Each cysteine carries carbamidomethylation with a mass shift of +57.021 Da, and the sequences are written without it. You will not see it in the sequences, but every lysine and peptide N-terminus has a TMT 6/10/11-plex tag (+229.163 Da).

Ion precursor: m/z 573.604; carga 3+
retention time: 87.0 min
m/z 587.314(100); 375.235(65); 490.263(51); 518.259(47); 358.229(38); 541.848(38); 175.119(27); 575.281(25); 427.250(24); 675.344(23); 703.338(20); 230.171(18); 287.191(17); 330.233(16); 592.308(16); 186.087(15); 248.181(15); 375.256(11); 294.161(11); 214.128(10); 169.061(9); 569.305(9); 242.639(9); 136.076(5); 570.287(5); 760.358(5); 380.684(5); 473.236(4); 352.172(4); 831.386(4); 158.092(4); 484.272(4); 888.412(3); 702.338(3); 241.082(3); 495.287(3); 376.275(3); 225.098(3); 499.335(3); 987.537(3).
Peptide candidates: {"GACGQGQEDPN(+0.98)SLR": 0.99}
Mods: deamidation on N11
Monoisotopic mass: 1717.7893 Da
Explained intensity: 75%
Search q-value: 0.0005
Protein: Serine protease HTRA1 (HTRA1, Q92743)
Location: 153-166
Protein's organism: Homo sapiens
Measured neutral mass: 1717.790 Da
Order not shown by the fragments: S12-L13
Ions assigned: 587.314 y5; 375.235 y3; 490.263 y4; 518.259 b3; 358.229 b2; 175.119 y1; 575.281 b4; 675.344 a5; 703.338 b5; 230.171 whole tag; 287.191 b1; 330.233 a2; 186.087 internal GQ; 294.161 y5^2; 569.305 y5-18; 570.287 y5-17; 760.358 b6; 473.236 y4-17; 831.386 y7; 158.092 y1-17; 888.412 b7; 702.338 y6

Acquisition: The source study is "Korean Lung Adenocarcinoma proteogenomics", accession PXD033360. The sample was taken from Homo sapiens. The sample: material: lung tissue; clinical group: never-smoker lung adenocarcinoma without EGFR or ALK alteration; extract: tryptic peptides, high-pH reversed-phase fraction, global proteome; fraction: 24. Digestion: trypsin. Instrument = Q Exactive; fragmentation = HCD.